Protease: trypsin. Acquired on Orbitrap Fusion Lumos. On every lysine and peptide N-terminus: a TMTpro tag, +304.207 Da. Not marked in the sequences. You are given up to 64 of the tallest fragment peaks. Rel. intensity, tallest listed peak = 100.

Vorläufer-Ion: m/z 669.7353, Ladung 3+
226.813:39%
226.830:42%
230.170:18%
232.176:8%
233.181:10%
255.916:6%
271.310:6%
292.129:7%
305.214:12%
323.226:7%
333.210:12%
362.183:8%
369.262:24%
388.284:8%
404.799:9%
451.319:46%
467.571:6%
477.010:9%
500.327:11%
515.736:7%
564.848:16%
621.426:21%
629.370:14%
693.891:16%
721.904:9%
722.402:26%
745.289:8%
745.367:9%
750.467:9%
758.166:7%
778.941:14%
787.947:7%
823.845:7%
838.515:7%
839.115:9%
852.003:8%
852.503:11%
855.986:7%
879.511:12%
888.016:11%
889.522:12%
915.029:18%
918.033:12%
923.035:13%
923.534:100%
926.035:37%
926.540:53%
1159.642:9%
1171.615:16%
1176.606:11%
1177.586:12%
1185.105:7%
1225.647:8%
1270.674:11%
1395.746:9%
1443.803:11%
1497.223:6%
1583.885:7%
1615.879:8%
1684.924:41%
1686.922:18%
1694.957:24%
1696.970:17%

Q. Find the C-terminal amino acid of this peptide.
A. The residue is lysine (K).

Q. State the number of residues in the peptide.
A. Residue count: 9.

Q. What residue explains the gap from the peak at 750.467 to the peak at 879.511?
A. The difference is 129.044, which corresponds to glutamate (E), residue mass 129.043.

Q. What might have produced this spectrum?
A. KVYEEQ[Deamidated]GIK
Confidence: very high, 99%

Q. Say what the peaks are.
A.
m/z 305.214: tag ion
m/z 369.262: b1(2+)
m/z 451.319: y1
m/z 500.327: b3(2+)
m/z 564.848: b4(2+)
m/z 621.426: y3
m/z 629.370: b5(2+)
m/z 693.891: b6(2+)
m/z 722.402: b7(2+)
m/z 750.467: y4
m/z 778.941: b8(2+)
m/z 879.511: y5
m/z 1171.615: y7
m/z 1270.674: y8
m/z 1443.803: b7

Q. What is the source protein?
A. fructose-bisphosphate aldolase (fba, Q6MKP8), residues 219 to 227.

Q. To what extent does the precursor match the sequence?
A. The m/z calculates to 669.7363, so the error is -1.4 ppm.